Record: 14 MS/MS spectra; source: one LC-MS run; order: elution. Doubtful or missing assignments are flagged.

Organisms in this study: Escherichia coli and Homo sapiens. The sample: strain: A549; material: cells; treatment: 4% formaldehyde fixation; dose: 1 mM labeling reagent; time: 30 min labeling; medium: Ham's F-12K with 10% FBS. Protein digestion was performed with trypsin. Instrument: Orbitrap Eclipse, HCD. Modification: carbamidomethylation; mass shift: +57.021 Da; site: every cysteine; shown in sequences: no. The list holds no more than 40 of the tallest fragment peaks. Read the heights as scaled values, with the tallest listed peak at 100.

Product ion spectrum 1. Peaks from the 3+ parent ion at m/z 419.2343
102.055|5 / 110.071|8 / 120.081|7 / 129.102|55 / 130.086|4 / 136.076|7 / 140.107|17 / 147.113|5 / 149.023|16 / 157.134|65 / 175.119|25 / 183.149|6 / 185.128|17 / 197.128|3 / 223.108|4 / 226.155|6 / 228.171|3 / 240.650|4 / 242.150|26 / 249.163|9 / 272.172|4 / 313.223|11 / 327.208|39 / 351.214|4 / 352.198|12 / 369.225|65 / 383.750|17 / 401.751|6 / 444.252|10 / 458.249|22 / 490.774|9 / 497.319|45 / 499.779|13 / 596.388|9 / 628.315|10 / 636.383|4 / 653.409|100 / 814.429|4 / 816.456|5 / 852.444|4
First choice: no peptide assigned

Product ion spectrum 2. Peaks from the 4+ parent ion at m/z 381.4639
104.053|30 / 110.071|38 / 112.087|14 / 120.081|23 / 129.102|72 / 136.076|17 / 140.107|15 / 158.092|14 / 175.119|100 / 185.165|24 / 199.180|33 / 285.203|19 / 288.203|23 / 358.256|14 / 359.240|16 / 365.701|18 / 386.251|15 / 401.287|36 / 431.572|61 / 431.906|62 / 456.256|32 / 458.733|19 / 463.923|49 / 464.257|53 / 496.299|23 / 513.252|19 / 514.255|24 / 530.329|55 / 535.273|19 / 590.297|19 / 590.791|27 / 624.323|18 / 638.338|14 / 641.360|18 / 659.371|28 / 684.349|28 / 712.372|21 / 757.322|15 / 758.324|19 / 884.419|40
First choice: VLLQGKGDSEHK[Propionyl]R, 90%
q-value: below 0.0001
Labelled peaks: [(175.119, "y1+"), (884.419, "y7+"), (110.071, "imm. H"), (590.791, "y10-NH3++"), (185.165, "a2+"), (496.299, "y3+"), (712.372, "y5+"), (535.273, "y9++"), (590.297, "y10-H2O++"), (359.240, "y2+"), (158.092, "y1-NH3+"), (112.087, "imm. R-NH3")]

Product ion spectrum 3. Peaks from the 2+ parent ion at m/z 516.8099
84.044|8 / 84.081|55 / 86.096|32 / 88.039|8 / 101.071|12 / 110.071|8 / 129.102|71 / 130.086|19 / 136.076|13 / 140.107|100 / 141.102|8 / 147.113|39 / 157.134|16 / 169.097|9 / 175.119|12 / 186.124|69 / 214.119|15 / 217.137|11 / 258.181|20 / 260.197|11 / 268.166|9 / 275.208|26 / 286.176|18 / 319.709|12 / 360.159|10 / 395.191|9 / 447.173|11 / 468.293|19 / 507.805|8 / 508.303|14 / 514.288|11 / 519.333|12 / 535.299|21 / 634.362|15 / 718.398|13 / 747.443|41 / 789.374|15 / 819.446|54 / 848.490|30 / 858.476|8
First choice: K[Propionyl]TLDMIKK, 85%; else [Propionyl]-KTLDMIKK, 5%
The peaks do not settle the modification site.
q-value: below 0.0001
Labelled peaks, taking the likeliest candidate: [(129.102, "y1-H2O+"), (84.081, "imm. K-NH3"), (747.443, "y6+"), (147.113, "y1+"), (86.096, "imm. L/I"), (848.490, "y7+"), (275.208, "y2+"), (258.181, "a2+"), (130.086, "y1-NH3+"), (286.176, "b2+"), (157.134, "a1+"), (634.362, "y5+"), (519.333, "y4+"), (514.288, "b4+"), (360.159, "int LDM"), (268.166, "b2-H2O+"), (88.039, "imm. D"), (507.805, "precursor-H2O++")]

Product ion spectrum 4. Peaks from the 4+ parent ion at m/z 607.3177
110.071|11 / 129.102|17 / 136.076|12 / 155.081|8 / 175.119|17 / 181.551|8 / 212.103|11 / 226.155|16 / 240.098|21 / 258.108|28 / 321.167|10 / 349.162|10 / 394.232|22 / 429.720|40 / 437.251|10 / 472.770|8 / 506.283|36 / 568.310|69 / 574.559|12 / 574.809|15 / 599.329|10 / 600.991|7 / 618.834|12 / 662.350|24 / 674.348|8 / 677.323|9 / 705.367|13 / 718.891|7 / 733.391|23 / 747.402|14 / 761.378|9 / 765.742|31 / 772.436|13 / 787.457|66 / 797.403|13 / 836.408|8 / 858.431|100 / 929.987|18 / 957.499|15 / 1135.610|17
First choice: MPGGPKPGGGPGLSTPGGHPK[Propionyl]PPHR, 90%
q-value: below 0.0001
Labelled peaks: [(568.310, "y10++"), (787.457, "y6+"), (506.283, "y4+"), (765.742, "y24+++"), (662.350, "y12++"), (733.391, "y23+++"), (394.232, "y6++"), (929.987, "y19++"), (1135.610, "y10+"), (175.119, "y1+"), (226.155, "int PK"), (574.809, "y24++++ 13C"), (747.402, "y14++"), (618.834, "y11++"), (574.559, "y24++++"), (212.103, "int PGG"), (110.071, "imm. H"), (349.162, "int PGGH"), (437.251, "int PGGPK"), (761.378, "b9-H2O+"), (155.081, "int PG"), (836.408, "b10+"), (718.891, "y13++")]

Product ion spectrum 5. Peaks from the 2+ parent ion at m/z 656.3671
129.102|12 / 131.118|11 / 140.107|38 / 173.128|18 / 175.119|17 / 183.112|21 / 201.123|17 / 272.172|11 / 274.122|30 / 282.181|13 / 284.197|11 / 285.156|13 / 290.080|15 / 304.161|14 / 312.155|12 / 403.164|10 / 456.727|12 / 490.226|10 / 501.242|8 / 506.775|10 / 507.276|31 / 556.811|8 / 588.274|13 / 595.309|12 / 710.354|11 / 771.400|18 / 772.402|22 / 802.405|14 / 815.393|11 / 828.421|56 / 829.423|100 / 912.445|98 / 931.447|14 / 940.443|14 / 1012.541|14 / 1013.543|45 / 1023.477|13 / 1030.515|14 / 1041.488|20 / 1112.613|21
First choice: VTVK[Propionyl]GPK[Propionyl]GEER, 90%
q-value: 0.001
Labelled peaks: [(828.421, "y7+"), (183.112, "b2-H2O+"), (771.400, "y6+"), (173.128, "a2+"), (201.123, "b2+"), (175.119, "y1+"), (1012.541, "y8+"), (304.161, "y2+"), (282.181, "b3-H2O+"), (490.226, "y4+"), (506.775, "y8++")]

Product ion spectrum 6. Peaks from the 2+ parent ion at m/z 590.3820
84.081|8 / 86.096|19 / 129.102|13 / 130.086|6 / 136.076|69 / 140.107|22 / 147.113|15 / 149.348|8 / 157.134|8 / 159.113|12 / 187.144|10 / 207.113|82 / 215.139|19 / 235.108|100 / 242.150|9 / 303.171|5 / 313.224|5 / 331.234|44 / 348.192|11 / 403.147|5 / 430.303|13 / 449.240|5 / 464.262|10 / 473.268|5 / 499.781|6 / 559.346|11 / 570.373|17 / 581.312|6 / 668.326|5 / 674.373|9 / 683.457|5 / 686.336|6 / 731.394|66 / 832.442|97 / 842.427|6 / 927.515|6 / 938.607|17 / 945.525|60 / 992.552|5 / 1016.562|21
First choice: IQAK[Propionyl]IPGLKR, 30%; else another sequence or form, 70%
Labelled peaks: [(86.096, "imm. L/I"), (570.373, "y5+"), (938.607, "y8+"), (242.150, "b2+"), (84.081, "imm. K-NH3"), (683.457, "y6+")]

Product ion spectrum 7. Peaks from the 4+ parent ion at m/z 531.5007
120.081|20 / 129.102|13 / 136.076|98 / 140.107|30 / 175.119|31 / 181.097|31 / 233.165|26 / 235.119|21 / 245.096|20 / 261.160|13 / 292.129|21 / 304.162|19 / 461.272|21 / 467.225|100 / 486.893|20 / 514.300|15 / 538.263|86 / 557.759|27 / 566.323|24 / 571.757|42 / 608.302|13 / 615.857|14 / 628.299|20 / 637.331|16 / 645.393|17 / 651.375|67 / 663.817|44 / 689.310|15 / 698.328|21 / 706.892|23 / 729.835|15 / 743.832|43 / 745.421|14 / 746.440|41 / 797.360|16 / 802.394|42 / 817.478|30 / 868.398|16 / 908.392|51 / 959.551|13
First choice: YCEK[Propionyl]RDPHLACVAYER, 75%; else another sequence or form, 25%
Labelled peaks: [(467.225, "y3+"), (136.076, "imm. Y"), (538.263, "y4+"), (908.392, "b6+"), (663.817, "b10++"), (743.832, "b11++"), (571.757, "b8++"), (175.119, "y1+"), (235.119, "int PH"), (628.299, "b9++"), (304.162, "y2+"), (797.360, "y6+"), (637.331, "y5+"), (868.398, "y7+"), (608.302, "y10++")]

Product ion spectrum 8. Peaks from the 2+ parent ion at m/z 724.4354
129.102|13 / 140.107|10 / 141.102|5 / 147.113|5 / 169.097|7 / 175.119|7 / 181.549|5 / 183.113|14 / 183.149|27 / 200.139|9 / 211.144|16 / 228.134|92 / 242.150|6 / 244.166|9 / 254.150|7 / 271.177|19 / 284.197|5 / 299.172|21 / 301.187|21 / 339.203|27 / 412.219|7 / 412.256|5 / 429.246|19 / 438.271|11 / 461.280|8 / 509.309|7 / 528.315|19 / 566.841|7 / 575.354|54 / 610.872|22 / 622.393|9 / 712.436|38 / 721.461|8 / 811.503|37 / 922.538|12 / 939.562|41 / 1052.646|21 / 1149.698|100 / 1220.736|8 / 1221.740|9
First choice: AGVAPLQVK[Propionyl]VQGPK, 90%
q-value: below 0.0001
Labelled peaks: [(1149.698, "y10+"), (228.134, "b3+"), (575.354, "y10++"), (939.562, "y8+"), (712.436, "y6+"), (811.503, "y7+"), (339.203, "int PLQ"), (183.149, "int PL-CO"), (610.872, "y11++"), (299.172, "b4+"), (1052.646, "y9+"), (301.187, "y3+"), (271.177, "a4+"), (528.315, "y5+"), (429.246, "y4+"), (211.144, "int PL"), (129.102, "y1-H2O+"), (922.538, "y8-NH3+"), (438.271, "int PLQV"), (622.393, "int PLQVK[Propionyl]"), (1221.740, "y11+ 13C"), (244.166, "y2+"), (200.139, "a3+"), (1220.736, "y11+"), (721.461, "int PLQVK[Propionyl]V"), (412.219, "y4-NH3+"), (566.841, "y10-NH3++"), (169.097, "int AP"), (509.309, "b6+"), (242.150, "int LQ"), (147.113, "y1+"), (141.102, "int AP-CO"), (412.256, "int QVK[Propionyl]"), (284.197, "int VK[Propionyl]")]

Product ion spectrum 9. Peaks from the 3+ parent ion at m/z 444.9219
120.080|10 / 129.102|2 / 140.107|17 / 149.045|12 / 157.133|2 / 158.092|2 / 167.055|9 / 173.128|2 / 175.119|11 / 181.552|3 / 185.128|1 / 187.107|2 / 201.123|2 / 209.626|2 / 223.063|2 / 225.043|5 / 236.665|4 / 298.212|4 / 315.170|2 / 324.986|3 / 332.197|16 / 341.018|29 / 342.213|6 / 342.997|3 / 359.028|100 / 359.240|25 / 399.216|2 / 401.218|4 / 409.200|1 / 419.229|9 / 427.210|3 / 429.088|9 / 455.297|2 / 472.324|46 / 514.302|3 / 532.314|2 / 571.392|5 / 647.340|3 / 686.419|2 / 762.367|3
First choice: FK[Propionyl]SLDDVIK[Propionyl]R, 90%
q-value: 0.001
Labelled peaks: [(472.324, "y3+"), (359.240, "y2+"), (332.197, "b2+"), (175.119, "y1+"), (120.080, "imm. F"), (419.229, "b3+"), (342.213, "y2-NH3+"), (571.392, "y4+"), (236.665, "y3++"), (401.218, "b3-H2O+"), (298.212, "int IK[Propionyl]"), (762.367, "b6+"), (514.302, "b4-H2O+"), (647.340, "b5+"), (315.170, "b2-NH3+"), (686.419, "y5+"), (201.123, "int SL"), (532.314, "b4+"), (173.128, "int SL-CO"), (158.092, "y1-NH3+"), (455.297, "y3-NH3+")]

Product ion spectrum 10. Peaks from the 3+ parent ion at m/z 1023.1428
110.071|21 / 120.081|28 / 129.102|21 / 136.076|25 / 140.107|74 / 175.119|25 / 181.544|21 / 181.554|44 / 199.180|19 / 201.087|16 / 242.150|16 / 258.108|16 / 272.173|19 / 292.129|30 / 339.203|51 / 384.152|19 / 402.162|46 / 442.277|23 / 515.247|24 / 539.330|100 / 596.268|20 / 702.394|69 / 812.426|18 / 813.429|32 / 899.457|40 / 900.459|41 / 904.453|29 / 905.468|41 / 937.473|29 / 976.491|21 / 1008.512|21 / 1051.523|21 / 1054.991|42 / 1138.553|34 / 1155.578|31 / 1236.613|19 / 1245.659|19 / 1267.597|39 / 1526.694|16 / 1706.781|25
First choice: SGDAAIVDMVPGK[Propionyl]PM[Oxidation]CVESFSDYPPLGR, 40%; else another sequence or form, 60%
Labelled peaks: [(539.330, "y5+"), (702.394, "y6+"), (339.203, "int PGK[Propionyl]"), (402.162, "b5+"), (1054.991, "y18++"), (1267.597, "y11+"), (1138.553, "y10+"), (904.453, "y8+"), (120.081, "imm. F"), (136.076, "imm. Y"), (175.119, "y1+"), (1706.781, "y15-CH4SO+"), (515.247, "b6+"), (442.277, "y4+"), (1051.523, "y9+"), (384.152, "b5-H2O+"), (258.108, "int DAA"), (242.150, "int GK[Propionyl]"), (1526.694, "y13+")]

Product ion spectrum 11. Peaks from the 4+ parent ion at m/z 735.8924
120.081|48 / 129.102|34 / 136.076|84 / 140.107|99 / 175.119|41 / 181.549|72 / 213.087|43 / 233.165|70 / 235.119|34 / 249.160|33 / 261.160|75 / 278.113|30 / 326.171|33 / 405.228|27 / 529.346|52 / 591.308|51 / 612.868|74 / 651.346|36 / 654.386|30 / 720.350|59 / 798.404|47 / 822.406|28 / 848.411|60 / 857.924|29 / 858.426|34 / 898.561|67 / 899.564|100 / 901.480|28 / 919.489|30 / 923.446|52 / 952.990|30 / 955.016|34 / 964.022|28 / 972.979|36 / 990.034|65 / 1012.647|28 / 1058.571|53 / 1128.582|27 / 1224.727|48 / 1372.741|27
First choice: KGDYLGK[Propionyl]TVQVVPHITDAIQEWVMR isolated at M+1, 35%; else K[Propionyl]GDYLGKTVQVVPHITDAIQEWVMR isolated at M+1, 5%; else another sequence or form, 60%
The peaks do not settle the modification site.
Labelled peaks, taking the likeliest candidate: [(136.076, "imm. Y"), (990.034, "b18++"), (848.411, "y6+"), (720.350, "y5+"), (591.308, "y4+"), (798.404, "y13++"), (175.119, "y1+"), (952.990, "y16-NH3++"), (919.489, "b8+"), (901.480, "b8-H2O+"), (405.228, "y3+")]

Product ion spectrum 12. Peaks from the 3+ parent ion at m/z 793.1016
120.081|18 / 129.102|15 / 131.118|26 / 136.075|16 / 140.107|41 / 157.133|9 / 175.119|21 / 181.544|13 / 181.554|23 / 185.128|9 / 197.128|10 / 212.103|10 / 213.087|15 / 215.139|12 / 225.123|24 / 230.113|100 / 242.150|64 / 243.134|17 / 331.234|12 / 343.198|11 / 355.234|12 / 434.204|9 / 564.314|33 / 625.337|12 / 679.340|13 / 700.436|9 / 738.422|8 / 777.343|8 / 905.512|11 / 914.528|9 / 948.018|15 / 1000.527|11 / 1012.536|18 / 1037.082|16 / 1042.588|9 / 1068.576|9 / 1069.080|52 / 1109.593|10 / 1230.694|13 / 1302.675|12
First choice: LQLETEIEALKEELLFM[Oxidation]K[Propionyl]K, 40%; else another sequence or form, 60%
Labelled peaks: [(242.150, "b2+"), (225.123, "b2-NH3+"), (120.081, "imm. F"), (129.102, "y1-H2O+"), (355.234, "b3+"), (625.337, "y4+"), (331.234, "y2+"), (1109.593, "y8+"), (1068.576, "y17++"), (738.422, "y5+")]

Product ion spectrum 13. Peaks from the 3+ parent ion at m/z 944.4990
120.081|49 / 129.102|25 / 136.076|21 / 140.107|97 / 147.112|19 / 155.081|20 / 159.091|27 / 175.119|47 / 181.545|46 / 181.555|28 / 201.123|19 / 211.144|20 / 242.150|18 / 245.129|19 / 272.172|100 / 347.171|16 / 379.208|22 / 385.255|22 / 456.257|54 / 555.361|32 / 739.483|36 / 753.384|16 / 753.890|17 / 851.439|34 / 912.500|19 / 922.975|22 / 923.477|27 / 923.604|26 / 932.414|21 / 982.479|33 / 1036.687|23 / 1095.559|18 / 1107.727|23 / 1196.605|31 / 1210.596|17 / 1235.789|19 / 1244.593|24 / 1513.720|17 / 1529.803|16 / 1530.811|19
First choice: QN[Deamidated]ISPDKIPWSALK[Propionyl]TLMAQSIYGGR, 20%; else QNISPDKIPWSALK[Propionyl]TLMAQSIYGGR isolated at M+1, 10%; else QNISPDK[Propionyl]IPWSALKTLMAQSIYGGR isolated at M+1, 5%; else another sequence or form, 65%
Labelled peaks, taking the likeliest candidate: [(175.119, "y1+"), (851.439, "y8+"), (982.479, "y9+"), (1196.605, "y11+"), (159.091, "imm. W"), (136.076, "imm. Y"), (1095.559, "y10+")]

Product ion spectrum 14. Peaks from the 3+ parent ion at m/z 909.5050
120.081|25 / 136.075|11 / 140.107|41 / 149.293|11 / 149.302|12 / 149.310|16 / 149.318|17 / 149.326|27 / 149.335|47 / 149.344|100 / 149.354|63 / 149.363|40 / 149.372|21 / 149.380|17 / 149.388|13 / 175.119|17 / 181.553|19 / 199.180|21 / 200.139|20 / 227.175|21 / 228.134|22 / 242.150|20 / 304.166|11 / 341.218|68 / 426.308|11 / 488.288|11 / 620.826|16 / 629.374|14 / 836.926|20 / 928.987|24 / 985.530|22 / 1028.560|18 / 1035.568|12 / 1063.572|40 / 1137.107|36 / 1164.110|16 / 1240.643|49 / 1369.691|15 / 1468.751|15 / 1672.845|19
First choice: ILNIFGVIK[Propionyl]GFVEPDHYVVVGAQR, 90%
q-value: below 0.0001
Labelled peaks: [(341.218, "b3+"), (1240.643, "y11+"), (1063.572, "y19++"), (1137.107, "y20++"), (120.081, "imm. F"), (928.987, "y16++"), (985.530, "y17++"), (228.134, "int LN"), (227.175, "b2+"), (199.180, "a2+"), (200.139, "int LN-CO"), (836.926, "y15++"), (242.150, "int K[Propionyl]G"), (1672.845, "y15+"), (1028.560, "y9+"), (175.119, "y1+"), (620.826, "y11++"), (1468.751, "y13+"), (1369.691, "y12+"), (629.374, "y6+"), (488.288, "int LNIF"), (136.075, "imm. Y"), (304.166, "int FGV")]